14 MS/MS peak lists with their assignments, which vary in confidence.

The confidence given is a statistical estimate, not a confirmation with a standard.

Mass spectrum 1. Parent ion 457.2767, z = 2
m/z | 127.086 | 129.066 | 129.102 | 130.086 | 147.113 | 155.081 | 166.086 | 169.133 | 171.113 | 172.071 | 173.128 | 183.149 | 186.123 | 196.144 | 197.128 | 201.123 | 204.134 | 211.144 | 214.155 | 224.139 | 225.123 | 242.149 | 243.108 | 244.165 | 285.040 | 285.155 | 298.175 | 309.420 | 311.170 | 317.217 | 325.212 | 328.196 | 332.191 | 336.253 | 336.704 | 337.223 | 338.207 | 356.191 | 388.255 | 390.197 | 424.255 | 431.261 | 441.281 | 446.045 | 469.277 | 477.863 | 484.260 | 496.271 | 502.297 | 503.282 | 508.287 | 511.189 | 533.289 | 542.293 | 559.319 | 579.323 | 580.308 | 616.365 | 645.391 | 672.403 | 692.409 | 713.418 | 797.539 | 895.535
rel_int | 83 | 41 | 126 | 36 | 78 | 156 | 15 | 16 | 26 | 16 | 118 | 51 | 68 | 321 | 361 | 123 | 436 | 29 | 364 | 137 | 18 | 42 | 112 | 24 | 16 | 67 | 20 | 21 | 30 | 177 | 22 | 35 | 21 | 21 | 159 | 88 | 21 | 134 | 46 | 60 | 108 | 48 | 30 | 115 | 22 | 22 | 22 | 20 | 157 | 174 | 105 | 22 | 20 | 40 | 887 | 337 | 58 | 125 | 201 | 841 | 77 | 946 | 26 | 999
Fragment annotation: y1+ +K 147.113 | y2+ +G 204.134 | y3+ +I 317.217 | y4+ +A 388.255 | y5+ +N 502.297 | y6+ +G 559.319 | y7+ +L 672.403 | y7++ 336.704 | b2+ +QI 242.149 | y1-H2O+ 129.102 | y1-NH3+ 130.086 | y2-H2O+ 186.123 | y6-NH3+ 542.293 | b2-H2O+ 224.139 | b2-NH3+ 225.123 | b3-H2O+ 337.223 | b3-NH3+ 338.207 | b5-H2O+ 508.287 | b6-H2O+ 579.323 | b6-NH3+ 580.308 | b7-H2O+ 692.409 | a2+ 214.155 | LG internal 171.113 | GN internal 172.071 | GNA internal 243.108 | LGN internal 285.155 | LGNA internal 356.191
Proposed sequence: QILGNAIGK, very high, 99%
Intensity explained: 51% | Measured neutral mass: 912.539 Da

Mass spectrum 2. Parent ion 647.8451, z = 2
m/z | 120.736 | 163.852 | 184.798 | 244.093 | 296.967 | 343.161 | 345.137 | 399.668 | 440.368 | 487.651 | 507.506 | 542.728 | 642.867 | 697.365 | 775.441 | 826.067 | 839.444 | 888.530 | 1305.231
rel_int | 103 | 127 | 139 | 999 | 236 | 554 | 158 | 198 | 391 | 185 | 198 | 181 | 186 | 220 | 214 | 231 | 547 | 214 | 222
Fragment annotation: y5+ 697.365 | y7+ +AA 839.444 | b2+ +NE 244.093 | b3+ +V 343.161 | y7-CH4SO+ 775.441 | y8-CH4SO+ 888.530
Proposed sequence: NEVLAALYM[Oxidation]VR, high, 90%
Intensity explained: 52% | Measured neutral mass: 1293.676 Da

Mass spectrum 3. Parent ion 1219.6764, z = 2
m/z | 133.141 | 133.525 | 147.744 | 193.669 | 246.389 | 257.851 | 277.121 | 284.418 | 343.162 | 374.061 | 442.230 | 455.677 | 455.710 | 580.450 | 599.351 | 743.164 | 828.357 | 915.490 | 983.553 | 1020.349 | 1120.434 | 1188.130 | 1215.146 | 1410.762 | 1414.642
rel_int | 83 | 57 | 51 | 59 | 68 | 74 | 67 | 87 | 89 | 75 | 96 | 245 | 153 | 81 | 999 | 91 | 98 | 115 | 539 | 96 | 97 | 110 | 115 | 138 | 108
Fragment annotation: y6+ 599.351 | y10+ 983.553 | y14+ 1410.762 | b3+ +DLN 343.162 | b4+ +V 442.230 | b9+ 915.490
Proposed sequence: DLNVVGFGLIGWLAPSSIPAINGK, high, 90%
Intensity explained: 52% | Measured neutral mass: 2437.338 Da

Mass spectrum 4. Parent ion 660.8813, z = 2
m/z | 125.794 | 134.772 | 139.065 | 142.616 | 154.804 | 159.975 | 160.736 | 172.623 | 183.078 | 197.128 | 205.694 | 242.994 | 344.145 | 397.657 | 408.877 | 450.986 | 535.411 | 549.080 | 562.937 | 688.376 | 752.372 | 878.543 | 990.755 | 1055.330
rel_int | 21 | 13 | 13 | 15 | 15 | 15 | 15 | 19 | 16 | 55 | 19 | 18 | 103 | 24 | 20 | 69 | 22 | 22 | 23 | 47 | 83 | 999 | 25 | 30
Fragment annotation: y8+ 878.543 | b3+ +DDL 344.145 | VP internal 197.128
Proposed sequence: DDLVPPVPVLTR, low, 45% or none of these, low, 55%
Measured neutral mass: 1319.748 Da

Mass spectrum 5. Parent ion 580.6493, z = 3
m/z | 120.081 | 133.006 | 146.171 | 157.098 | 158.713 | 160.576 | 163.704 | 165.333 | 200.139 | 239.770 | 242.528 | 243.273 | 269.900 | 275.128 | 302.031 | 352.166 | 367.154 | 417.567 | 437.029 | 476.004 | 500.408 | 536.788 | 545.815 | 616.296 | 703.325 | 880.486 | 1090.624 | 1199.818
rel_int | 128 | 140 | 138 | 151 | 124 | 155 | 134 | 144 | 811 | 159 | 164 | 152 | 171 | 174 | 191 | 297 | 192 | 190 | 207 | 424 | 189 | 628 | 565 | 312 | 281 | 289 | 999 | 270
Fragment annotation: y7+ 880.486 | y9+ +PL 1090.624 | y9++ 545.815 | a2+ 200.139
Proposed sequence: NLTYSAPLYVDVTKR, low, 60% or none of these, low, 40%
Measured neutral mass: 1738.926 Da

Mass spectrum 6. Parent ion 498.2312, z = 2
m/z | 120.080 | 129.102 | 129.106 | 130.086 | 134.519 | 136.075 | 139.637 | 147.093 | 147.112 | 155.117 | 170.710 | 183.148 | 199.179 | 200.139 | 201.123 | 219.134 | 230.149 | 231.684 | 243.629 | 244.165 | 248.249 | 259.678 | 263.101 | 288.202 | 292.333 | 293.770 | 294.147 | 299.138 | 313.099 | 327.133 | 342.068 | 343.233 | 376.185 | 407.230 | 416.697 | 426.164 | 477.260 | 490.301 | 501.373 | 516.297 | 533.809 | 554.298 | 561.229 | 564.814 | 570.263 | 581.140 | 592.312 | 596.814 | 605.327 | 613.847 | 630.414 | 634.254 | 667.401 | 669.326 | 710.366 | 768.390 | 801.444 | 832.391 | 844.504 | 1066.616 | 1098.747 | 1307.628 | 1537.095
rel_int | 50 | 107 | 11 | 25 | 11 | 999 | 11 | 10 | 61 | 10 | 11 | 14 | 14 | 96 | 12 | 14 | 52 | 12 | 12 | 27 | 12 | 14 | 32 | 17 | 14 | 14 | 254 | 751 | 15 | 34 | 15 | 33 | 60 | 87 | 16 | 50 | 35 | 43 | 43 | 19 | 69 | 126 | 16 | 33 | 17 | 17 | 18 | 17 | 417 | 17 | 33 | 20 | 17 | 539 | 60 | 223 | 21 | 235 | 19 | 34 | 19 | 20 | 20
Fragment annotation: y1+ +K 147.112 | y2+ +M[Oxidation] 294.147 | y3+ +I 407.230 | y4+ +F 554.298 | y5+ +D 669.326 | y6+ +Y 832.391 | y6++ 416.697 | b2+ +YY 327.133 | y1-H2O+ 129.102 | y1-NH3+ 130.086 | y2-CH4SO+ 230.149 | y3-CH4SO+ 343.233 | y4-CH4SO+ 490.301 | y5-CH4SO+ 605.327 | y6-CH4SO+ 768.390 | a2+ 299.138 | DF internal 263.101 | DFI internal 376.185 | YDF internal 426.164 | immonium F 120.080 | immonium Y 136.075
Proposed sequence: YYDFIM[Oxidation]K, very high, 99%
Intensity explained: 82% | Measured neutral mass: 994.448 Da

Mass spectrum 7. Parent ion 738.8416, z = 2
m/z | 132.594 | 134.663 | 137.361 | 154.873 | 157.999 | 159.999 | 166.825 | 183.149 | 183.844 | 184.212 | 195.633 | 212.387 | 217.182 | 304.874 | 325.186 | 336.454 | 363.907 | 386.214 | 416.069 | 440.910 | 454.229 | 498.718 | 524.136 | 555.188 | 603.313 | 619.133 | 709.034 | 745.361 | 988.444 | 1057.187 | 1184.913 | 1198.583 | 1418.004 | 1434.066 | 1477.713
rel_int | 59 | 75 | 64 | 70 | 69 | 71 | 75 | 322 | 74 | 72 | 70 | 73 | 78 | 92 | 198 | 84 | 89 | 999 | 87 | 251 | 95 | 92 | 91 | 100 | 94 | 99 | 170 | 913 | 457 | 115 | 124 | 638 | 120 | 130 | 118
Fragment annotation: y3+ +PNR 386.214 | y6+ +PFD 745.361 | y8+ +NE 988.444 | y10+ +PI 1198.583 | PIN internal 325.186 | PINE internal 454.229
Proposed sequence: YDPINEPFDPNR, high, 90%
Intensity explained: 52% | Measured neutral mass: 1475.669 Da

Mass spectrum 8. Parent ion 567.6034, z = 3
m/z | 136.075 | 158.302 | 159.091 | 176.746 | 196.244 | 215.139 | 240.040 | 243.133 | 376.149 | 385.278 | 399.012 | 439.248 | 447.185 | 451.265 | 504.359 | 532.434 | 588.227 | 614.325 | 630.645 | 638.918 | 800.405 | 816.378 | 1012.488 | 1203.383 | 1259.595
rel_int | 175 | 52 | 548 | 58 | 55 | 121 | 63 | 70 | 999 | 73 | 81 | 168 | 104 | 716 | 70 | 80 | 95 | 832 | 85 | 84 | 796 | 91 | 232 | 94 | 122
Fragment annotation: y3+ +YIR 451.265 | y4+ +Y 614.325 | y5+ +W 800.405 | y7+ +PD 1012.488 | b2+ +EL 243.133 | a2+ 215.139 | PYD internal 376.149 | APYD internal 447.185 | PYDPD internal 588.227 | immonium Y 136.075 | immonium W 159.091
Proposed sequence: ELAPYDPDWYYIR, high, 90%
Intensity explained: 80% | Measured neutral mass: 1699.788 Da

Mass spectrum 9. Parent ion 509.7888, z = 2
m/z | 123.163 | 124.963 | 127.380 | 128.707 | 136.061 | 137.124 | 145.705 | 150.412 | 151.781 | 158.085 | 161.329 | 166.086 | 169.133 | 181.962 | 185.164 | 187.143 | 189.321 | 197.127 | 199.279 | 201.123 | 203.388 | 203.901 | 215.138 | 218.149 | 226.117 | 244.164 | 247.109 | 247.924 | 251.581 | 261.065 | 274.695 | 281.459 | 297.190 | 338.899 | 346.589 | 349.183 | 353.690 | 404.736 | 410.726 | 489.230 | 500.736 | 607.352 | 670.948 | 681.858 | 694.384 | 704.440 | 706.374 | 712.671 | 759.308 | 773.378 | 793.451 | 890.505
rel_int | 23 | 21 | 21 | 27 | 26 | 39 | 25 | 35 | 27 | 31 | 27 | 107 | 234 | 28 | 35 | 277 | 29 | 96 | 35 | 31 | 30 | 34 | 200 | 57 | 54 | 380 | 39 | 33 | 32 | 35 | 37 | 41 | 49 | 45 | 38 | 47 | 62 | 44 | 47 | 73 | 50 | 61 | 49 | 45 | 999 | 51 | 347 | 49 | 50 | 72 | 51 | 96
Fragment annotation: y5+ 607.352 | y6+ +S 694.384 | y7+ +V 793.451 | y8+ +P 890.505 | b3+ +AGP 226.117
Proposed sequence: AGPVSVVFSR, high, 90%
Intensity explained: 28% | Measured neutral mass: 1017.563 Da

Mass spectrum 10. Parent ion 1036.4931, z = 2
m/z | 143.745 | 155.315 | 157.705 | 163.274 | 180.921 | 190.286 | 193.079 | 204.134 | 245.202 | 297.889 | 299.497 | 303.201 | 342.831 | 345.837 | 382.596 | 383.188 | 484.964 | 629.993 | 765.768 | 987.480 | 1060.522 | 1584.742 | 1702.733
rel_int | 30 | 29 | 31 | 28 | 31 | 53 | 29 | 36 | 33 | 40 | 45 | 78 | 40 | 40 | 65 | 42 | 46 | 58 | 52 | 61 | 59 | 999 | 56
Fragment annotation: y2+ +GK 204.134 | y3+ +V 303.201 | y11+ 987.480 | y16+ 1584.742
Proposed sequence: LSESAPLEEEGNDGNGAVVGK, low, 60% or none of these, low, 40%
Measured neutral mass: 2070.972 Da

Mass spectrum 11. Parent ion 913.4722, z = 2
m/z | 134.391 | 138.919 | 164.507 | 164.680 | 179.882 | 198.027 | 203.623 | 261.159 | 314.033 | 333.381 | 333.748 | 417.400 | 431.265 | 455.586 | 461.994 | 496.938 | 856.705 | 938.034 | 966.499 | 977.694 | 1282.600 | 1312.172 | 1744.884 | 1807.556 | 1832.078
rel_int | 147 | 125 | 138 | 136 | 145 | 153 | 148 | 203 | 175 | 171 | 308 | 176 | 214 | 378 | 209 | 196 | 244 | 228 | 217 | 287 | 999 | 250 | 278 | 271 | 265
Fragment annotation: y11+ 1282.600 | b2+ +IF 261.159 | b4+ +LG 431.265
Proposed sequence: IFLGLPISGQDEDFFK, low, 60% or none of these, low, 40%
Measured neutral mass: 1824.930 Da

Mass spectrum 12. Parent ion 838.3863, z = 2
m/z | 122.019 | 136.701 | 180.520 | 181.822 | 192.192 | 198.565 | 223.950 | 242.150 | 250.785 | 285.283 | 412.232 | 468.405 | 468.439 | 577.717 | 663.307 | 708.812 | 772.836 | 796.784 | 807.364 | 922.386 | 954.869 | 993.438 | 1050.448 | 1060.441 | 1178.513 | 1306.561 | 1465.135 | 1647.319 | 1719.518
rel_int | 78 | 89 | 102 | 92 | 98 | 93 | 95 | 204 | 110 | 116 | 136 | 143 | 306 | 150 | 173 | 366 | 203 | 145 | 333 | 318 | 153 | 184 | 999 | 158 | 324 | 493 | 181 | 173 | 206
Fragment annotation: y6+ 663.307 | y8+ +GS 807.364 | y9+ +D 922.386 | y10+ +A 993.438 | y11+ +G 1050.448 | y12+ +Q 1178.513 | y13+ +Q 1306.561 | b2+ +LQ 242.150 | y14-H2O++ 708.812 | y15-H2O++ 772.836
Proposed sequence: LQQQQGADGSGSTNER, very high, 99%
Intensity explained: 58% | Measured neutral mass: 1674.758 Da

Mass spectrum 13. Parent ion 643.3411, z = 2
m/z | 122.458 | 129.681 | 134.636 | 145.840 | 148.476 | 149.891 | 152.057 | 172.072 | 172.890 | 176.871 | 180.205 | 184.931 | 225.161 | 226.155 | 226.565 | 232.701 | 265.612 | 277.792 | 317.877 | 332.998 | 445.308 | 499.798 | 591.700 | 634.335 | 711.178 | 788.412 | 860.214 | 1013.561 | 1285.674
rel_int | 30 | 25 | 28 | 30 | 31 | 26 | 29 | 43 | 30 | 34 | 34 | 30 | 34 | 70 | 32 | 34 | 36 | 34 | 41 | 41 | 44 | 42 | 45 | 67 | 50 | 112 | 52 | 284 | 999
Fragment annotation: y8+ 788.412 | y10+ +PK 1013.561 | b2+ +NG 172.072 | p-H2O++ 634.335 | p+ 1285.674
Proposed sequence: NGTPKPDASIASK, high, 90%
Intensity explained: 63% | Measured neutral mass: 1284.668 Da

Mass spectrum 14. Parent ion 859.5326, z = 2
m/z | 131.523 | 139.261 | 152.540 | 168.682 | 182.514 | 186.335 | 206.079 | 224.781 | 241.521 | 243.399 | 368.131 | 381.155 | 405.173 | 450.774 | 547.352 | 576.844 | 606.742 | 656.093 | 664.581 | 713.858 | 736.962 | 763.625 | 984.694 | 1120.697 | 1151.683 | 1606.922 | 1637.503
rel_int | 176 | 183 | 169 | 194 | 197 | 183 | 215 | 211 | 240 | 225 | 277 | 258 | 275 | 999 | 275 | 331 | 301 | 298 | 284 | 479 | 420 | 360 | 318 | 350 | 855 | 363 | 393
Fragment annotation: y11+ 1151.683
Proposed sequence: VLLQLPPLQLGNALTK, low, 60% or none of these, low, 40%
Measured neutral mass: 1717.051 Da

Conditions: Organism: Arabidopsis thaliana. For digestion, trypsin was used. MS used: Q Exactive. Processing: isotope clusters collapsed and converted to charge 1; other peaks left as measured.